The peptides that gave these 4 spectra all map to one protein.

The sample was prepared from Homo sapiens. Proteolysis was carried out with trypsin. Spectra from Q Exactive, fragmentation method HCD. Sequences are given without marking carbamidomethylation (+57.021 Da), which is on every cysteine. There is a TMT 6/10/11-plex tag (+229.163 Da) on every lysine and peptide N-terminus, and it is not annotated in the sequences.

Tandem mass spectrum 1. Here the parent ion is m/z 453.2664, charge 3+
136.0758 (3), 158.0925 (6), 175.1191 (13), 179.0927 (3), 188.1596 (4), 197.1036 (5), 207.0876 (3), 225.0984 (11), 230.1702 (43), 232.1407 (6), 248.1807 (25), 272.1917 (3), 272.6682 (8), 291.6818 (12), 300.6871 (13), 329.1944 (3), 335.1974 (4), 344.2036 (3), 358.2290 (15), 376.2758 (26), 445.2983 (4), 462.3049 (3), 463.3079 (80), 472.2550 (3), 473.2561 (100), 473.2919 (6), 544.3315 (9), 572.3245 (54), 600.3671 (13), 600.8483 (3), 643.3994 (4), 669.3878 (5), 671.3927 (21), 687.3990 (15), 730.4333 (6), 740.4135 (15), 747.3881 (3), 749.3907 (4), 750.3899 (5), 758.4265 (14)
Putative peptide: QDVVSHSK (very strong, 99%)
Fragment annotation: 473.2561 = b2; 463.3079 = y2; 572.3245 = b3; 230.1702 = tag ion; 376.2758 = y1; 671.3927 = b4; 358.2290 = b1; 687.3990 = y4; 740.4135 = b5-H2O; 758.4265 = b5; 300.6871 = y3++; 600.3671 = y3; 291.6818 = y3-H2O++; 225.0984 = int SH; 544.3315 = a3; 730.4333 = a5; 669.3878 = y4-H2O; 197.1036 = int SH-CO; 643.3994 = a4; 445.2983 = y2-H2O; 335.1974 = y4-H2O++; 207.0876 = int SH-H2O; 344.2036 = y4++

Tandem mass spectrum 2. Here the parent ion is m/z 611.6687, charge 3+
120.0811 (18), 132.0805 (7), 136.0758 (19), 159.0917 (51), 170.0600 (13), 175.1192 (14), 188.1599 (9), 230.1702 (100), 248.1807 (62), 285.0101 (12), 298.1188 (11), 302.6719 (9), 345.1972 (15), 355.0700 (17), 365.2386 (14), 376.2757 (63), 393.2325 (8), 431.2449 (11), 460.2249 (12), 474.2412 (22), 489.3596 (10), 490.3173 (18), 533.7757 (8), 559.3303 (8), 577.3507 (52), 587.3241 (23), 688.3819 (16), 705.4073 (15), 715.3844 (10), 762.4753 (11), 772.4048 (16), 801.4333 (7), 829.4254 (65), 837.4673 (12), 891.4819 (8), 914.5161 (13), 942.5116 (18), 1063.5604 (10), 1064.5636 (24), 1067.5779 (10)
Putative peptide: DEIQGGIWQSNK (very strong, 99%)
Fragment annotation: 230.1702 = tag ion; 829.4254 = b6; 376.2757 = y1; 577.3507 = y3; 159.0917 = imm(W); 587.3241 = b3; 474.2412 = b2; 942.5116 = b7; 490.3173 = y2; 688.3819 = y4-NH3; 772.4048 = b5; 345.1972 = b1; 705.4073 = y4; 914.5161 = a7; 715.3844 = b4; 559.3303 = a3; 891.4819 = y5; 801.4333 = a6

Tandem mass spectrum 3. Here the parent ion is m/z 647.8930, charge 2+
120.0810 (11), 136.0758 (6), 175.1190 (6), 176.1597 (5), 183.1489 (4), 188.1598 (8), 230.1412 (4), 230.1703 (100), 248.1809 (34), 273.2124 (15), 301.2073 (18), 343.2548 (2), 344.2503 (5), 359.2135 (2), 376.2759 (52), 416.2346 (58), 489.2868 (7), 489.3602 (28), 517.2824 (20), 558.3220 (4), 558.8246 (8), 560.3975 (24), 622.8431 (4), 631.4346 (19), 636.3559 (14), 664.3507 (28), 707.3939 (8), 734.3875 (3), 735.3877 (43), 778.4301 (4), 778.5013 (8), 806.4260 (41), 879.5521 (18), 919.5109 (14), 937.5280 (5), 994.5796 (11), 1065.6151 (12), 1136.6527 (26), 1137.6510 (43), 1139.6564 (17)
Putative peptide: ADTFAALK (very strong, 99%)
Fragment annotation: 230.1703 = tag ion; 416.2346 = b2; 376.2759 = y1; 735.3877 = b5; 806.4260 = b6; 664.3507 = b4; 489.3602 = y2; 560.3975 = y3; 517.2824 = b3; 631.4346 = y4; 301.2073 = b1; 879.5521 = y6; 273.2124 = a1; 636.3559 = a4; 919.5109 = b7; 120.0810 = imm(F); 994.5796 = y7; 778.5013 = y5; 707.3939 = a5; 489.2868 = a3; 778.4301 = a6

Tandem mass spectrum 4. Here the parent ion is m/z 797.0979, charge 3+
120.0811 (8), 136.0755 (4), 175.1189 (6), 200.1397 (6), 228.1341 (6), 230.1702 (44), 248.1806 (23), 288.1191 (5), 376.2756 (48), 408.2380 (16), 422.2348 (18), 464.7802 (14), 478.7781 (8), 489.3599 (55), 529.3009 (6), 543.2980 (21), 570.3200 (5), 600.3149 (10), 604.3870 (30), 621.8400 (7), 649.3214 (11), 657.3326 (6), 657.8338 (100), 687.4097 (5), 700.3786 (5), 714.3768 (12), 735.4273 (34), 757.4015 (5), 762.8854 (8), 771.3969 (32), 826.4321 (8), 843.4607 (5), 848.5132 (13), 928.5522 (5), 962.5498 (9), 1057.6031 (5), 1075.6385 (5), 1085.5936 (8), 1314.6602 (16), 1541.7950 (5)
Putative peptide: RSNQQLENDLNLMDIK (very strong, 99%)
Fragment annotation: 657.8338 = b9++; 489.3599 = y2; 376.2756 = y1; 230.1702 = tag ion; 735.4273 = y4; 771.3969 = b11++; 604.3870 = y3; 543.2980 = b7++; 422.2348 = b5++; 1314.6602 = b9; 848.5132 = y5; 714.3768 = b10++; 649.3214 = b9-NH3++; 600.3149 = b8++; 962.5498 = y6; 478.7781 = b6++; 762.8854 = b11-NH3++; 826.4321 = b5-NH3; 1085.5936 = b7; 200.1397 = int LN-CO; 228.1341 = int LN; 843.4607 = b5; 1075.6385 = y7; 570.3200 = b3-NH3; 1541.7950 = b11

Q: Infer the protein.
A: Ras GTPase-activating-like protein IQGAP1 (IQGAP1, P46940).